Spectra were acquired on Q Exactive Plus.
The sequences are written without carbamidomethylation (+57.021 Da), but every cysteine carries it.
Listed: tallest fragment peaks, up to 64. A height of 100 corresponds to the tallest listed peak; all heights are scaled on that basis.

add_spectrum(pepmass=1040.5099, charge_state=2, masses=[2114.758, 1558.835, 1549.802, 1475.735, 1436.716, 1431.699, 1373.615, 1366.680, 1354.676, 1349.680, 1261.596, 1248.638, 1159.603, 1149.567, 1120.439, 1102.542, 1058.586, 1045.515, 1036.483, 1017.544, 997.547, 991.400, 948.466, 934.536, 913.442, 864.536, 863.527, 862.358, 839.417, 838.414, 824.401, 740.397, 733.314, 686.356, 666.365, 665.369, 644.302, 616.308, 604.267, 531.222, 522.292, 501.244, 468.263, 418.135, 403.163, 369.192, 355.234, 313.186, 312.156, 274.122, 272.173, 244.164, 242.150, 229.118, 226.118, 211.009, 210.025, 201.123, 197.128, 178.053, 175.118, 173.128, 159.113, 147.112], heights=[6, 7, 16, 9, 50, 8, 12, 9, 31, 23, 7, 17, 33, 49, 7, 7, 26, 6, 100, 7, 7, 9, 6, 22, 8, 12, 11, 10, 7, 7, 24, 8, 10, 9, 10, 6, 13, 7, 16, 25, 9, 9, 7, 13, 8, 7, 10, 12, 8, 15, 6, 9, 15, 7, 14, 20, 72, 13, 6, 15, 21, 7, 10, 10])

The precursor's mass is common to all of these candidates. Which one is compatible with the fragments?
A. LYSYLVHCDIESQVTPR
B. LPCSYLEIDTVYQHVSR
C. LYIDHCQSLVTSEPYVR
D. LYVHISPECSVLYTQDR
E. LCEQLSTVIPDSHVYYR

LCEQLSTVIPDSHVYYR, labeled E.

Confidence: 99%
Peak labels:
internal-LS-28	173.13
y1	175.12
internal-LS	201.12
internal-QL	242.15
b2	274.12
b3	403.16
internal-CEQ	418.14
y3	501.24
b4	531.22
y10-17^2+	616.31
b5	644.30
y6	824.40
b8-18	913.44
y8	1036.48
y9	1149.57
y10	1248.64
y11	1349.68
y12	1436.72
y13	1549.80